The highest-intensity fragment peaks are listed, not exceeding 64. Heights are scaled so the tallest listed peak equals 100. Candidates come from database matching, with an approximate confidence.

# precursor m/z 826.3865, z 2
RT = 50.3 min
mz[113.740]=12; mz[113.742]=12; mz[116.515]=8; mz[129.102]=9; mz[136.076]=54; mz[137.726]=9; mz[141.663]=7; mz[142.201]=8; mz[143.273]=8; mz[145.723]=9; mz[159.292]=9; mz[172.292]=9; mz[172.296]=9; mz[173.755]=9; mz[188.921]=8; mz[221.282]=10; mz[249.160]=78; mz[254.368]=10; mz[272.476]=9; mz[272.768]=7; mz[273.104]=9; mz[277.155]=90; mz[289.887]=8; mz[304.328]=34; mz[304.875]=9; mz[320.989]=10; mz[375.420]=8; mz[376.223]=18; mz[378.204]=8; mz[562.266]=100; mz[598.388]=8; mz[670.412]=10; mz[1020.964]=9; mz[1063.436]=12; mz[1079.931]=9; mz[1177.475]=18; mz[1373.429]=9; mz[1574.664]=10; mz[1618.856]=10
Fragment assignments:
| m/z | ion |
|---|---|
| 562.27 | y5 |
| 1063.44 | y10 |
| 1177.48 | y11 |
| 277.16 | b2 |
| 376.22 | b3 |
| 129.10 | y1-H2O |
| 249.16 | a2 |
| 136.08 | imm. Y |
Peptide candidates:
* YLVVNADEGEPGTC(+57.02)K	90%
PTMs: carbamidomethylation on C14
Bonds covered: 5 of 14
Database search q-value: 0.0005
Observed mass: 1650.758 Da
Order taken from the database: Y1-L2, A6-E10, P11-K15

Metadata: Digestion enzyme: trypsin. For these measurements the instrument was Q Exactive.